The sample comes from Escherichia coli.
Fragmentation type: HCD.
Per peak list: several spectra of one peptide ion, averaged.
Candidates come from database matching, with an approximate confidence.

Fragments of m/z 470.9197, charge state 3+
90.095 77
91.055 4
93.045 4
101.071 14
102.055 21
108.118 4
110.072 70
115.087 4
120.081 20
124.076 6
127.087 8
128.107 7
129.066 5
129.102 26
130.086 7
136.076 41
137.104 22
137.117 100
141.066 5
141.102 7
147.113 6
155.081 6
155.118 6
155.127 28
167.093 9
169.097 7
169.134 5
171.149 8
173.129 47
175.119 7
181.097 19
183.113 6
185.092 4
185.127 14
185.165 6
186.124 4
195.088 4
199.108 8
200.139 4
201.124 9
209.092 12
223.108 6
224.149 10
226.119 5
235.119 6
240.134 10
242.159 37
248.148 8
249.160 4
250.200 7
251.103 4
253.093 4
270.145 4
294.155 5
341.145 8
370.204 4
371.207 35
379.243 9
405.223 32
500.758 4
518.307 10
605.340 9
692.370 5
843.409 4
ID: LK(+8)EPENSSIYSK(+8), 99%
Mods: a heavy SILAC label on K2 and a heavy SILAC label on K12 | Formula: C49[13C]12H99N11[15N]4O22 | Calculated monoisotopic mass: 1409.7373 Da | Protein match: Serine/threonine kinase YeaG (yeaG, P0ACY3) | Protein's organism: Escherichia coli | Residues whose order the peaks leave open: L1-K2, P4-E5
Fragment ions: 155.127 [y1]; 242.159 [y2]; 405.223 [y3]; 518.307 [y4]; 692.370 [y6]; 250.200 [b2]; 379.243 [b3]; 605.340 [b5]; 137.117 [y1-H2O]; 224.149 [y2-H2O]; 341.145 [internal PEN]; 102.055 [imm E]; 136.076 [imm Y]